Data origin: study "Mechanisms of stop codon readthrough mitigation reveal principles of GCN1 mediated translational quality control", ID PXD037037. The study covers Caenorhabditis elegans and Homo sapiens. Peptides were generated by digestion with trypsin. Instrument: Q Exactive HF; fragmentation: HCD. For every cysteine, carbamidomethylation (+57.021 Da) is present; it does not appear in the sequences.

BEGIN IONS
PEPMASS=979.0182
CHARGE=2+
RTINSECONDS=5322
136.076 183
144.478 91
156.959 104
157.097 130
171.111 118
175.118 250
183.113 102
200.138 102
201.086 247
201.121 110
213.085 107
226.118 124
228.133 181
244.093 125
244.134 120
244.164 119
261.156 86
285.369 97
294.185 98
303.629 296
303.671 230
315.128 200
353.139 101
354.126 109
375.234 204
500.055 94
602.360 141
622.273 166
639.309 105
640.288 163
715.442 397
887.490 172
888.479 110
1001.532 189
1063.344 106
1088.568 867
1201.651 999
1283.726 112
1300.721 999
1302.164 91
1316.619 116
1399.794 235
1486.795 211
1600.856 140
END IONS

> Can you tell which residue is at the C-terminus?
Arginine (R)

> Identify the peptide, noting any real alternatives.
GVAENSVVISNGDINLSLR
Est. probability: 0.99

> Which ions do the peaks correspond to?
1201.65 y11, 1300.72 y12, 1088.57 y10, 715.44 y6, 175.12 y1, 201.09 internal AE, 1399.79 y13, 375.23 y3, 315.13 internal AEN, 1001.53 y9, 228.13 b3, 887.49 y8, 640.29 b7-17, 602.36 y5, 1600.86 y15, 157.10 b2, 244.09 internal EN, 171.11 internal VA, 201.12 internal IS, 639.31 b7-18, 183.11 internal IS-18, 200.14 a3

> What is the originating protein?
Coilin (COIL, P38432, Homo sapiens), residues 89 to 107.

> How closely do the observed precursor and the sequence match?
The expected m/z is 979.0211, making the error -2.9 ppm.

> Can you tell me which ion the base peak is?
m/z 1201.651, ion y11, the last 11 residues (ISNGDINLSLR), charge 1+.